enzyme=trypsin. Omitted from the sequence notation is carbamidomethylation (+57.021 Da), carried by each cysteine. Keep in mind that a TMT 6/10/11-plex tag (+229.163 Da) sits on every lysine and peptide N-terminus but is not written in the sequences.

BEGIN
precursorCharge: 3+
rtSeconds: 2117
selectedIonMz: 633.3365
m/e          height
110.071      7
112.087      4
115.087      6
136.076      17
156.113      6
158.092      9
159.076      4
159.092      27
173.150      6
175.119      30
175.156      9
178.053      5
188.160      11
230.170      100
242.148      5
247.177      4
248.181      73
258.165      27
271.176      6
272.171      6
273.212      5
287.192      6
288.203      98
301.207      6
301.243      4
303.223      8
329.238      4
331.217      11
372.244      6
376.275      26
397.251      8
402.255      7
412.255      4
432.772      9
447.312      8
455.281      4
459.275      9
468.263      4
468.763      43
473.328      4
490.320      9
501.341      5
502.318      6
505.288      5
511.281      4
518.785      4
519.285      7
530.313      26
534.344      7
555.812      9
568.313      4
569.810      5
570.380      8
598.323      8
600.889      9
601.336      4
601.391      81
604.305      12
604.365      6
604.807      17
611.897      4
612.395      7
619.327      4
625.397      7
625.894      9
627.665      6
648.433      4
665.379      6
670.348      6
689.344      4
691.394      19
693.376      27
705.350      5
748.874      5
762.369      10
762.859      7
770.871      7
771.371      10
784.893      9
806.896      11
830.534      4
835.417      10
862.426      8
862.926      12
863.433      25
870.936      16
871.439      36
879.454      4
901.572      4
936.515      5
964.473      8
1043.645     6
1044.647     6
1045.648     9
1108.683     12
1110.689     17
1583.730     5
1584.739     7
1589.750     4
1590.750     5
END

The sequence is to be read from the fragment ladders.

Converting the precursor at m/z 633.3365 (3+) to neutral mass gives 1896.988 Da.

Take water plus a proton (19.018) as the start and read the y series from the C-terminus:
y1 376.275: +357.257 = K(+229.16)
y2 490.320: +114.045 = N
y3 604.365: +114.045 = N
y4 691.394: +87.029 = S
y6 863.433: +172.039 = a gap, perhaps D + G
MH+ - last y ion: 1034.56 = residues left unassigned

The b series is read from the N-terminus and starts from a proton (1.007):
b1 331.217: +330.210 = T with the terminal +229.16
b2 402.255: +71.038 = A
b3 459.275: +57.020 = G
b4 530.313: +71.038 = A
b5 693.376: +163.063 = Y
b6 879.454: +186.078 = W

Across the two ladders, b 879.454 to the complement of y 863.433: 156.12 = R

From these steps alone: TAGAYWR<172.039>SNNK.

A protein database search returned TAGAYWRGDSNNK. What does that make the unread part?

The gap of 172.039 is GD, calculated 172.048.
Its calculated mass is 1896.985 Da, and the precursor gives 1896.988.

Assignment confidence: confident
Peak annotations:
- y1, 376.275
- y2, 490.320
- y3, 604.365
- y4, 691.394
- y6, 863.433
- y11++, 748.874
- b1, 331.217
- b2, 402.255
- b3, 459.275
- b4, 530.313
- b5, 693.376
- b6, 879.454
- b9++, 604.305
- a1, 303.223
- a4, 502.318
- a5, 665.379
- p-NH3+++, 627.665
- immonium R-NH3, 112.087
- immonium Y, 136.076
- immonium W, 159.092
- tag ion, 230.170
- b9++ iso1, 604.807